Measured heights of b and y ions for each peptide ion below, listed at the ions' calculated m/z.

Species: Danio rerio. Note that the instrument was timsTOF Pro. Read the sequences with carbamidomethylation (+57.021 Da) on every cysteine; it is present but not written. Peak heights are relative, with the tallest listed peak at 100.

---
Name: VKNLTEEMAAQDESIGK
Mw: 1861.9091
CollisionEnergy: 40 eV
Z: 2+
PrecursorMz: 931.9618
mz: [342.214, 455.298, 533.293, 556.345, 648.320, 685.388, 776.378, 814.430, 847.416, 918.453, 945.471, 1016.508, 1049.493, 1178.536, 1215.604, 1307.578, 1408.626]
h: [76, 78, 31, 49, 90, 34, 83, 37, 36, 100, 37, 31, 39, 19, 49, 34, 32]
label: ["b3", "b4", "y5", "b5", "y6", "b6", "y7", "b7", "y8", "y9", "b8", "b9", "y10", "y11", "b11", "y12", "y13"]

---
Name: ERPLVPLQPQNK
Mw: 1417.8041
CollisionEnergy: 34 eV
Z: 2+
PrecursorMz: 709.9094
mz: [261.156, 286.151, 389.214, 486.267, 496.288, 595.356, 614.326, 692.409, 805.493, 824.462, 923.531, 933.552, 1133.668, 1158.663]
h: [52, 100, 52, 99, 31, 83, 24, 13, 43, 55, 31, 43, 16, 13]
label: ["y2", "b2", "y3", "y4", "b4", "b5", "y5", "b6", "b7", "y7", "y8", "b8", "y10", "b10"]

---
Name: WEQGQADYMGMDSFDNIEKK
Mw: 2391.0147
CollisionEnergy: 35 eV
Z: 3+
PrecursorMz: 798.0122
mz: [275.208, 316.129, 404.250, 444.188, 447.240, 490.756, 501.209, 517.334, 548.269, 613.790, 629.268, 631.377, 642.300, 700.305, 707.821, 746.404, 789.352, 815.332, 846.866, 882.384, 893.473, 946.414, 974.924, 978.395, 980.505, 1038.954, 1095.532, 1103.475, 1109.436, 1123.462, 1226.572, 1283.594]
h: [48, 45, 57, 53, 45, 100, 56, 59, 59, 64, 30, 42, 51, 27, 60, 70, 48, 25, 52, 14, 49, 30, 47, 10, 26, 51, 38, 73, 67, 59, 39, 35]
label: ["y2", "b2", "y3", "b3", "y7 2+", "y8 2+", "b4", "y4", "y9 2+", "y10 2+", "b5", "y5", "y11 2+", "b6", "y12 2+", "y6", "y13 2+", "b7", "y14 2+", "y15 2+", "y7", "y16 2+", "y17 2+", "b8", "y8", "y18 2+", "y9", "y19 2+", "b9", "b19 2+", "y10", "y11"]

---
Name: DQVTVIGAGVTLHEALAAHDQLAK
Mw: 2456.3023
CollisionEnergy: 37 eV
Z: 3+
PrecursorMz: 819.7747
mz: [343.161, 444.209, 459.293, 543.277, 574.320, 652.341, 656.361, 708.883, 710.875, 711.378, 713.383, 759.407, 782.416, 784.420, 808.941, 837.452, 838.454, 853.453, 872.971, 873.973, 901.481, 958.023, 966.537, 1000.016, 1007.558, 1037.574, 1058.081, 1107.616, 1120.587, 1166.616, 1303.675]
h: [100, 50, 16, 60, 8, 19, 65, 23, 40, 8, 25, 40, 35, 38, 36, 76, 17, 30, 50, 45, 55, 97, 24, 22, 50, 31, 48, 60, 15, 17, 8]
label: ["b3", "b4", "y4", "b5", "y5", "y12 2+", "b6", "y13 2+", "b14 2+", "y6", "b7", "y14 2+", "y7", "b8", "y15 2+", "y16 2+", "b17 2+", "y8", "y17 2+", "b18 2+", "y18 2+", "y19 2+", "y9", "b20 2+", "y20 2+", "y10", "y21 2+", "y22 2+", "b22 2+", "y11", "y12"]

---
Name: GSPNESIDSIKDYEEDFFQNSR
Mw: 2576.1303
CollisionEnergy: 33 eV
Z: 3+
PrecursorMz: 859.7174
mz: [376.194, 485.199, 504.252, 564.780, 572.231, 651.321, 667.786, 685.315, 725.299, 768.347, 789.347, 798.389, 800.342, 845.889, 889.405, 890.381, 913.416, 946.919, 963.916, 1003.461, 1042.459, 1046.977, 1111.498, 1128.553, 1158.501, 1168.519, 1217.046, 1334.565]
h: [12, 43, 67, 67, 13, 68, 13, 12, 47, 53, 47, 56, 12, 53, 100, 55, 63, 68, 61, 15, 64, 27, 41, 28, 56, 27, 15, 13]
label: ["y3", "b5", "y4", "b11 2+", "b6", "y5", "y10 2+", "b7", "y11 2+", "b14 2+", "y12 2+", "y6", "b8", "y13 2+", "y14 2+", "b16 2+", "y7", "y15 2+", "b17 2+", "y16 2+", "y8", "y17 2+", "y18 2+", "b11", "b20 2+", "y19 2+", "y20 2+", "y10"]

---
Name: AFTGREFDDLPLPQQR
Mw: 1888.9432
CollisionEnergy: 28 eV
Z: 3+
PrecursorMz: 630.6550
mz: [369.716, 426.259, 431.236, 528.289, 625.296, 641.373, 738.426, 836.426, 851.510, 924.421, 966.537, 1039.448]
h: [77, 26, 37, 9, 56, 57, 45, 100, 12, 12, 10, 35]
label: ["y6 2+", "y7 2+", "y3", "y4", "b11 2+", "y5", "y6", "y14 2+", "y7", "b8", "y8", "b9"]

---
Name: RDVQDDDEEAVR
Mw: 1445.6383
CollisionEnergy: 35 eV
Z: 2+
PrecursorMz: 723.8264
mz: [345.224, 474.267, 603.310, 614.289, 718.337, 729.316, 833.364, 844.343, 1102.428]
h: [38, 22, 75, 49, 11, 100, 45, 19, 34]
label: ["y3", "y4", "y5", "b5", "y6", "b6", "y7", "b7", "b9"]

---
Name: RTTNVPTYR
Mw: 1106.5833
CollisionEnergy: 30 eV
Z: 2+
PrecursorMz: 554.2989
mz: [258.156, 338.182, 359.204, 439.230, 473.247, 536.283, 572.315, 635.351, 669.368, 749.394, 770.416, 850.442, 933.479, 951.489]
h: [8, 58, 40, 30, 74, 55, 100, 24, 35, 27, 51, 34, 15, 49]
label: ["b2", "y2", "b3", "y3", "b4", "y4", "b5", "y5", "b6", "y6", "b7", "y7", "b8", "y8"]

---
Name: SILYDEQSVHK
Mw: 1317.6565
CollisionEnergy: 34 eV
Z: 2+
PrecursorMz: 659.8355
mz: [284.172, 314.207, 383.240, 470.272, 477.271, 592.298, 598.331, 727.373, 842.400, 1005.464, 1118.548, 1172.558]
h: [77, 85, 55, 70, 42, 62, 100, 62, 74, 85, 81, 17]
label: ["y2", "b3", "y3", "y4", "b4", "b5", "y5", "y6", "y7", "y8", "y9", "b10"]

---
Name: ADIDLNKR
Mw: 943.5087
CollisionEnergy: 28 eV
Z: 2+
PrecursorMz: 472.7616
mz: [303.214, 415.182, 417.257, 528.266, 530.341, 645.368, 758.452, 873.479]
h: [33, 43, 71, 11, 71, 100, 72, 23]
label: ["y2", "b4", "y3", "b5", "y4", "y5", "y6", "y7"]